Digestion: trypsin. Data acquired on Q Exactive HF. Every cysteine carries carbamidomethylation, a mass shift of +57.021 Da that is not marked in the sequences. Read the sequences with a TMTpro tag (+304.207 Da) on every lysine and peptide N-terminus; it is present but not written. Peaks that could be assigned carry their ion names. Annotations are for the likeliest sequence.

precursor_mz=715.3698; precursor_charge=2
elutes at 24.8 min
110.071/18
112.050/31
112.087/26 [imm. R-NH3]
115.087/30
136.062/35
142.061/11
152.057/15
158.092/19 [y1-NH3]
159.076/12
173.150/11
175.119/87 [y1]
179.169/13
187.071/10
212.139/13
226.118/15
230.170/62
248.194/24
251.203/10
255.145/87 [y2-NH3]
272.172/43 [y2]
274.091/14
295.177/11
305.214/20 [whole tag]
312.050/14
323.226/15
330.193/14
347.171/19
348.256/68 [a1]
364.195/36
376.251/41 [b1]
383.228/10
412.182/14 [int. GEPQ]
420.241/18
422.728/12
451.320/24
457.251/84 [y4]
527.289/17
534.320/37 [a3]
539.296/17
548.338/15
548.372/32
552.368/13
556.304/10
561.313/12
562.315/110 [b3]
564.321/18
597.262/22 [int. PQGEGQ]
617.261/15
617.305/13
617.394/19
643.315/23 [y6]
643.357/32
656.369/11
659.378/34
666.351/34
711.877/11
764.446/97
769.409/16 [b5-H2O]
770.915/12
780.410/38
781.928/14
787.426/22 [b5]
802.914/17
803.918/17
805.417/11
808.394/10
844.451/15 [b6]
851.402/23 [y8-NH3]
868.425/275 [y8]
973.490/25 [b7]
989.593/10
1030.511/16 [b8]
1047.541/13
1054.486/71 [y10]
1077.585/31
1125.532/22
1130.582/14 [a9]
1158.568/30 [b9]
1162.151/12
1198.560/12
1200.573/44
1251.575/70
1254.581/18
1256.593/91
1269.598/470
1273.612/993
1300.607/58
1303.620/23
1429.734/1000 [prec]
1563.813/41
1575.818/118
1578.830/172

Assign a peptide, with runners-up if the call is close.
AGEPQGEGQPR (high)

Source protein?
Proline-rich transmembrane protein 3 (Prrt3, D3ZWQ0), residues 952 to 962.

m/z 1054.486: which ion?
The signal at m/z 1054.486 corresponds to y10, namely the last 10 residues (GEPQGEGQPR), charge 1+.

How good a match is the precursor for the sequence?
Theoretical m/z = 715.3714, thus error = -2.2 ppm.